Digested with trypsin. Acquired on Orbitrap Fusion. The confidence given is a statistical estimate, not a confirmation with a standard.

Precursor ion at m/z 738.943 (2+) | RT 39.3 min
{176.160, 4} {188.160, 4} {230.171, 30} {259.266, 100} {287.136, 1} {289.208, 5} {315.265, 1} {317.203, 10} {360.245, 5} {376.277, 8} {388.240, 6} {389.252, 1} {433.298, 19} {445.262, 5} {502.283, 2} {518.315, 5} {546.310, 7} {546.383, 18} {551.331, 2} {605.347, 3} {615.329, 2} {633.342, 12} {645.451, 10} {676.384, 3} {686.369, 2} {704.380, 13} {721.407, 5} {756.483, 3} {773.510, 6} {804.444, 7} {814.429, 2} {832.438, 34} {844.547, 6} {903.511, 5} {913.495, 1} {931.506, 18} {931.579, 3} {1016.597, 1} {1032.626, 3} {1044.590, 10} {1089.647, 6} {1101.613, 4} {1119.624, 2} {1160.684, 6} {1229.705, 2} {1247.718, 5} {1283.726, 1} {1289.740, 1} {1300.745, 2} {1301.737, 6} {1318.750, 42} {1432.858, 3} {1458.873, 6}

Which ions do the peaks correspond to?
376.277 = y1+, 433.298 = y2+, 546.383 = y3+, 645.451 = y4+, 773.510 = y5+, 844.547 = y6+, 931.579 = y7+, 1032.626 = y8+, 1089.647 = y9+, 1160.684 = y10+, 317.203 = b1+, 388.240 = b2+, 445.262 = b3+, 546.310 = b4+, 633.342 = b5+, 704.380 = b6+, 832.438 = b7+, 931.506 = b8+, 1044.590 = b9+, 1101.613 = b10+, 756.483 = y5-NH3+, 615.329 = b5-H2O+, 686.369 = b6-H2O+, 814.429 = b7-H2O+, 913.495 = b8-H2O+, 289.208 = a1+, 360.245 = a2+, 518.315 = a4+, 605.347 = a5+, 676.384 = a6+, 804.444 = a7+, 903.511 = a8+, 1016.597 = a9+, 287.136 = int. SAQ, 230.171 = cleaved tag

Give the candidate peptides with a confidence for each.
{"[+229.1629]-SAGTSAQVLGK[+229.1629]": "confident, 99%"}

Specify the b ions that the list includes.
b1, b2, b3, b4, b5, b6, b7, b8, b9 and b10.

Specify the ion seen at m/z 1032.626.
m/z 1032.626 = y8+; the last 8 residues (TSAQVLGK), charge 1+.

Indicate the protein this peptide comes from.
Large ribosomal subunit protein uL2 (rplB, P42919), residues 157 to 167.

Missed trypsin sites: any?
None.